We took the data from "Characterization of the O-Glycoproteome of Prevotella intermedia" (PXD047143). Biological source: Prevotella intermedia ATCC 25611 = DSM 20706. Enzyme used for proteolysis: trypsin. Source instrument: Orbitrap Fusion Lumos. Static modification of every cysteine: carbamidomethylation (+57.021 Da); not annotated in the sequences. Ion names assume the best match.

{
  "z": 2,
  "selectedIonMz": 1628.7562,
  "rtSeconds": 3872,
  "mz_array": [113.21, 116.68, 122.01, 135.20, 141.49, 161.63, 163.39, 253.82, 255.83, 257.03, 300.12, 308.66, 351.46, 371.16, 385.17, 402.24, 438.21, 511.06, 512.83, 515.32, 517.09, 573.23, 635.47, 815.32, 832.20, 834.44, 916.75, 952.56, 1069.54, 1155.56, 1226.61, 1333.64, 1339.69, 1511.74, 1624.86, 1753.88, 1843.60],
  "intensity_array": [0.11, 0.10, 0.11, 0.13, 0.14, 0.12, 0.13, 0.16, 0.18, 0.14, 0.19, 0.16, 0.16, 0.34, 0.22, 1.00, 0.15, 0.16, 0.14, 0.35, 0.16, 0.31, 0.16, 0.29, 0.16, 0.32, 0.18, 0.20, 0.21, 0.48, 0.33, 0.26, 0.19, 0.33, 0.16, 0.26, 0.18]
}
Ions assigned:
- 402.24: y4
- 515.32: y5
- 834.44: y8
- 1155.56: y11
- 1226.61: y12
- 1339.69: y13
- 1511.74: y15
- 1333.64: y27++
- 300.12: b3-H2O
- 371.16: b4-H2O
- 573.23: b6-H2O
- 385.17: internal PEAS
Peptide: SETAMAPEASPSMDVGALGDIASSFGFDLPTGK - 90%
Monoisotopic mass: 3255.4952 Da
Precursor error: +0.8 ppm
Explained intensity: 52%
Bond coverage: 8 of 32
Neutral mass: 3255.498 Da
Residues whose order the peaks leave open: S1-A6, P7-L18, G19-D20, S23-F25, G26-D28, P30-K33